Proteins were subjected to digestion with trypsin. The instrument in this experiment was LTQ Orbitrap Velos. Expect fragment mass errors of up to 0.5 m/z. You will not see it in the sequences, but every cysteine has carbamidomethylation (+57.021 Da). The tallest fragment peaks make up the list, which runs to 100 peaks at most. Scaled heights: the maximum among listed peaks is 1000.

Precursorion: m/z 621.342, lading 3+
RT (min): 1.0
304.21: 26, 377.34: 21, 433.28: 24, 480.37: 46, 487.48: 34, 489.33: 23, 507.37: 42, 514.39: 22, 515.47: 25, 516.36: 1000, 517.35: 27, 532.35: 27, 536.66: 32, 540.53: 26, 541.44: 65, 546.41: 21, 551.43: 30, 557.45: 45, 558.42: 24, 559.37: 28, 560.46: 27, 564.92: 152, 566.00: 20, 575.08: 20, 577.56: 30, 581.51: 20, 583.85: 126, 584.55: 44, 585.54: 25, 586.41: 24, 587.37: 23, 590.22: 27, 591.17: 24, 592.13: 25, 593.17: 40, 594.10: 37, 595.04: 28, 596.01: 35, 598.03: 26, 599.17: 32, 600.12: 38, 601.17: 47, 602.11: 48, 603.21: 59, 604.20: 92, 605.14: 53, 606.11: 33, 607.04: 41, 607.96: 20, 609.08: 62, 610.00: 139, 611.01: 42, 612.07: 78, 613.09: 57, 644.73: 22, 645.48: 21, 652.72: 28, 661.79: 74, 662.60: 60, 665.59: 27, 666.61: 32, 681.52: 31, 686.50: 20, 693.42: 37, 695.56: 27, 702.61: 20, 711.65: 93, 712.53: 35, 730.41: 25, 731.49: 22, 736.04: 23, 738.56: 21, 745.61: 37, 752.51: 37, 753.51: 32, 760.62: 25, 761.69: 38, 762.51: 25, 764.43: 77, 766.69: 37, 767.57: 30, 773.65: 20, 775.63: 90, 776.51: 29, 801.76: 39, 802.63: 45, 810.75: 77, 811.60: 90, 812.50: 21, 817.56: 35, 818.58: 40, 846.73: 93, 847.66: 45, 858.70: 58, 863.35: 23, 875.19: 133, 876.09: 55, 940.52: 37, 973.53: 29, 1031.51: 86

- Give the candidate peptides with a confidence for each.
  LGAAQVHLVYGHGGELLK [99%]

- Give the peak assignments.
  y5+ = 559.37; y9+ = 973.53; y13++ = 711.65; y14++ = 775.63; y16++ = 846.73; y16+++ = 564.92; y17++ = 875.19; y17+++ = 583.85

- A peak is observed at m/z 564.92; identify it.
  The peak at m/z 564.92 is assigned to y16+++, which represents the last 16 residues (AAQVHLVYGHGGELLK), charge 3+.

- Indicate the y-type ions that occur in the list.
  y5, y9, y13, y14, y16 and y17.